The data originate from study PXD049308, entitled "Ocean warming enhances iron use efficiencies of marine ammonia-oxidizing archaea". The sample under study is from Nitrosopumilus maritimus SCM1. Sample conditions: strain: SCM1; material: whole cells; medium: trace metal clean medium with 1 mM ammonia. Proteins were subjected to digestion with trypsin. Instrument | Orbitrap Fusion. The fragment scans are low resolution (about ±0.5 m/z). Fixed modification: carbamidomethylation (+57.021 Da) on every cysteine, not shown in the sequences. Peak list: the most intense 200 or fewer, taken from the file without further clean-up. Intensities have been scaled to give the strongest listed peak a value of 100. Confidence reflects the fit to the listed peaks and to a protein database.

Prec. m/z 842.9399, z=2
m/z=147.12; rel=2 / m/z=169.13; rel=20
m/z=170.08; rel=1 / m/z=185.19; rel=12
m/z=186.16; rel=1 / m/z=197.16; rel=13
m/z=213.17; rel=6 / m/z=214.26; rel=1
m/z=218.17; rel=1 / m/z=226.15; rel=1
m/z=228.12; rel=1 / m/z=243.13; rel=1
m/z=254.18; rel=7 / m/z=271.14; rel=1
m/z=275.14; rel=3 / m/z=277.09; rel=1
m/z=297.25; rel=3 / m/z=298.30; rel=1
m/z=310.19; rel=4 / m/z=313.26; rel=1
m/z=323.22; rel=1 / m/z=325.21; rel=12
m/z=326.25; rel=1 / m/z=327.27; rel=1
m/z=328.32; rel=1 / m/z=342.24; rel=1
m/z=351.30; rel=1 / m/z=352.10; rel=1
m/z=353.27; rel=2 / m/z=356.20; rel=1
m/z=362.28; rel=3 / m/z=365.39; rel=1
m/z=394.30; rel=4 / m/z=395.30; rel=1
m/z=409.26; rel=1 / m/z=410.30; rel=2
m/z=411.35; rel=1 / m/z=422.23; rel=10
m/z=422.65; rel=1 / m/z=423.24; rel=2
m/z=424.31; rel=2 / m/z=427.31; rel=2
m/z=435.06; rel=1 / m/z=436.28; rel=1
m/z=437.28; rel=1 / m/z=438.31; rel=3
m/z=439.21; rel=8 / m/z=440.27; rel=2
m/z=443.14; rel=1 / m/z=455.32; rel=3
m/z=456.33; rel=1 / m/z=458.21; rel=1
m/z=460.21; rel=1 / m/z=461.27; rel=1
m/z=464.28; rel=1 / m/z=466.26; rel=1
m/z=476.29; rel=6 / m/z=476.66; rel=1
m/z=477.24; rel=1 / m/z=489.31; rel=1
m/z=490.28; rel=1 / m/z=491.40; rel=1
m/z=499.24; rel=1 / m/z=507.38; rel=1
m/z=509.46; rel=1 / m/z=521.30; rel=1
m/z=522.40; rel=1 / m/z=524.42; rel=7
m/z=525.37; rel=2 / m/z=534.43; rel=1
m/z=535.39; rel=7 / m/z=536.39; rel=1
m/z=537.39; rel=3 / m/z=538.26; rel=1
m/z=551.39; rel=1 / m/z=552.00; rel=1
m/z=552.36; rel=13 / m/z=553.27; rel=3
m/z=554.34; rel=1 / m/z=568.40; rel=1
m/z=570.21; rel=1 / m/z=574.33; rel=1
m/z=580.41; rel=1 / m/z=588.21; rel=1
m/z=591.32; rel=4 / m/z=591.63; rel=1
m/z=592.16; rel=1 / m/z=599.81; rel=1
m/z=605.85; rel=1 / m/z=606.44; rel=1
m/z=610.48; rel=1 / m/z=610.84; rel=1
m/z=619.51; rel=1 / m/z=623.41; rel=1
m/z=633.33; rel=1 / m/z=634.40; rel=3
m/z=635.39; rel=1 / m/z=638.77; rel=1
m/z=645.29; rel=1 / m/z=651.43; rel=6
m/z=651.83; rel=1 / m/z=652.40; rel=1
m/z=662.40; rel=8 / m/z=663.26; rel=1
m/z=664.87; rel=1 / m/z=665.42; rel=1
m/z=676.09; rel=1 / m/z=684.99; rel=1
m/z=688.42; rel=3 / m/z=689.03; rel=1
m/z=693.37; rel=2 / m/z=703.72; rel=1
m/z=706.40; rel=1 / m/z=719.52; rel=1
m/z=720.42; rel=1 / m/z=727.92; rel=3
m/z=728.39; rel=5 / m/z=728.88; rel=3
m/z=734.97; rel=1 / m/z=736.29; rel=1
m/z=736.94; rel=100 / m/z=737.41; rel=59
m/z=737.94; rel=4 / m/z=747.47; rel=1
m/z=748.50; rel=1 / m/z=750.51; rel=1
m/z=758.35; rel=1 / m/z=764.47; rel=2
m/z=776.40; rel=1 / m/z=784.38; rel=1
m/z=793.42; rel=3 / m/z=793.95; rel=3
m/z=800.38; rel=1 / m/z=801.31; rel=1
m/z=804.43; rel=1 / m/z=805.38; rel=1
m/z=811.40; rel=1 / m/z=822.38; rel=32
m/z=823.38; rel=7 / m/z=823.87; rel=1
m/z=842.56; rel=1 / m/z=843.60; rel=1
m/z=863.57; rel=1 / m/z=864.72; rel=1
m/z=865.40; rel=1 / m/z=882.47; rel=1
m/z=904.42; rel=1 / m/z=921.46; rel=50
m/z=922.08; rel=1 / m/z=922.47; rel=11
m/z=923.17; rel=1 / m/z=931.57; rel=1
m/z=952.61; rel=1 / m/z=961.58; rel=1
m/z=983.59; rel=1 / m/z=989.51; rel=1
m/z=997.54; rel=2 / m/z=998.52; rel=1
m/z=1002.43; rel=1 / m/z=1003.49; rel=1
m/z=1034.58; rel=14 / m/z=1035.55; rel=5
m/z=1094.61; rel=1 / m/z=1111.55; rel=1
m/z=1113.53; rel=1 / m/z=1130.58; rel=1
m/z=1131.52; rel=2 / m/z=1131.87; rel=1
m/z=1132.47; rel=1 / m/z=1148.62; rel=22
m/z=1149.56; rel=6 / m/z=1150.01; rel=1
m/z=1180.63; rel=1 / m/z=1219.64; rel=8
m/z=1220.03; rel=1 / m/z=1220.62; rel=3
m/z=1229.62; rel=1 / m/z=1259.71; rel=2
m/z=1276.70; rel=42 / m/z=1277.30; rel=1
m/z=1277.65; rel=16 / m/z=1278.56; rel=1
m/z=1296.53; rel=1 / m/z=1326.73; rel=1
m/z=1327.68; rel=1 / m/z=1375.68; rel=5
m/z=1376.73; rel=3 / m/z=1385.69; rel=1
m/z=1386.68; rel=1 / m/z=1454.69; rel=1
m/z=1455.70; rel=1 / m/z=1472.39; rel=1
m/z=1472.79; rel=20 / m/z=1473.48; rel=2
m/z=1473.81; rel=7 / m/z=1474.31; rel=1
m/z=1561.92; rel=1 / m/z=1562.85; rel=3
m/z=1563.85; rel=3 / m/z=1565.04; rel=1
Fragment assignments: y1 = 147.12, y3 = 275.14, y4 = 362.28, y5 = 476.29, y6 = 591.32, y7 = 662.40, y8 = 822.38, y9 = 921.46, y10 = 1034.58, y11 = 1148.62, y12 = 1219.64, y13 = 1276.70, y14 = 1375.68, y14++ = 688.42, y15 = 1472.79, y15++ = 736.94, y16++ = 793.42, b2 = 213.17, b3 = 310.19, b6 = 537.39, b7 = 651.43, y11-NH3 = 1131.52, y13-NH3 = 1259.71, y15-H2O++ = 727.92, b7-NH3 = 634.40, a2 = 185.19, a5 = 438.31, b6 isotope = 538.26, b7-NH3 isotope = 635.39, y7 isotope = 663.26, y8 isotope = 823.38, y10 isotope = 1035.55, y11 isotope = 1149.56, y14 isotope = 1376.73
Assignment: VIPVGANIVCADNSGAK
Match confidence: 99%
Modifications: only the fixed ones; Monoisotopic mass: 1683.8614 Da; Mass error: +2.3 ppm; Matched intensity: 54%; Cleavages seen: 15 of 16; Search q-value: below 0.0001; Source protein: Large ribosomal subunit protein uL14 (rpl14, A9A5I5); Protein positions: 19-35; Organism: Nitrosopumilus maritimus; Neutral mass: 1683.865 Da; Residues the ladder does not order: G15-A16